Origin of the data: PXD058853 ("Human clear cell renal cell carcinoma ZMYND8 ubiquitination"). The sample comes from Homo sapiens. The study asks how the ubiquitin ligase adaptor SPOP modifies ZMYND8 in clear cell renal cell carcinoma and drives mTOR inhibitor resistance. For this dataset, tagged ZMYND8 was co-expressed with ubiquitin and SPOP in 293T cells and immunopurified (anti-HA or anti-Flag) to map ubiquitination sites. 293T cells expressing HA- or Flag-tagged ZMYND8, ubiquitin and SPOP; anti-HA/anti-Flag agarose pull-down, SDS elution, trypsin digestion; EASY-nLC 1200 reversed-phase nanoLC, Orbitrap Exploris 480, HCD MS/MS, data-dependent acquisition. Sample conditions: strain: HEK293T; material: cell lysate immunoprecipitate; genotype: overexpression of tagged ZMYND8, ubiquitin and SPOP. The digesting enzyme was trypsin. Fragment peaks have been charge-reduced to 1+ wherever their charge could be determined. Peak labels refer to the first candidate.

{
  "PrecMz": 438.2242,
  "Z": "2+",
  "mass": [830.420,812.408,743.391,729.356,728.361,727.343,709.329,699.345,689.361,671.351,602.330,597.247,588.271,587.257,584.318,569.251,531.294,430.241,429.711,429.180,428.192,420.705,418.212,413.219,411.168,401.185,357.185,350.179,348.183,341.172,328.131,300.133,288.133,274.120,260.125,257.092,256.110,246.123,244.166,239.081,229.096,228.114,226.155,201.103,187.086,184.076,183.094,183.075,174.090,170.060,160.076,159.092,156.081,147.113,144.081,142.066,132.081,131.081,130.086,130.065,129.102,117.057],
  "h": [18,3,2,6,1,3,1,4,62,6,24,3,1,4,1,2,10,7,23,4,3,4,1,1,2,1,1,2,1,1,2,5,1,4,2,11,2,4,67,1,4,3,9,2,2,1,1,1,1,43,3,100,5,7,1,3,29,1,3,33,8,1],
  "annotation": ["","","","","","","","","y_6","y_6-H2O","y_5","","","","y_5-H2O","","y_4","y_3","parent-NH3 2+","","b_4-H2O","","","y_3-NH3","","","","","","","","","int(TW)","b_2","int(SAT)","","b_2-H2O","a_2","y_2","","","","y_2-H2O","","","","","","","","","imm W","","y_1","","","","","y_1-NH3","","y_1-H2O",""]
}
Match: WSATWPK
Match confidence: almost certain, 99%
Molecular formula: C43H58N10O10
Mass error: +0.1 ppm
Bonds covered: 6 of 6
Measured neutral mass: 874.434 Da
Residues the ladder does not order: none